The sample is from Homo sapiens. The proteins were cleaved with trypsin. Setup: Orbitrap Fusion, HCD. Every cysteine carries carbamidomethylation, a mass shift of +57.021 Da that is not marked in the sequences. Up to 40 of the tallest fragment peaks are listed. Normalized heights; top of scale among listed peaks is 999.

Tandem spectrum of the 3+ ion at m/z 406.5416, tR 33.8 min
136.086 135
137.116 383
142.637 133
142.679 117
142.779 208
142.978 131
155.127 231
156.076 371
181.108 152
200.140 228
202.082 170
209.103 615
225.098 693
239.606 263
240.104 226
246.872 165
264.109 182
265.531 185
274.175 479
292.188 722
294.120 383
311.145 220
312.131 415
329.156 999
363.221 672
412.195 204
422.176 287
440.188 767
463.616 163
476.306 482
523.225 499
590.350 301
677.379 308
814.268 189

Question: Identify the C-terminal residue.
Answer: Lysine, K.

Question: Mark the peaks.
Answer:
ion	m/z
y1	155.127
y2	292.188
y3	363.221
y4	476.306
y5	590.350
y6	677.379
b2	225.098
b3	312.131
b4	440.188
y1-H2O	137.116
y2-H2O	274.175
b3-H2O	294.120
b4-H2O	422.176
b5-H2O	523.225
a4	412.195
AH-CO internal	181.108
SN internal	202.082
AH internal	209.103

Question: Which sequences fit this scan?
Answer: HSSQTSNLAHK[+8.0142]
Confidence: 0.99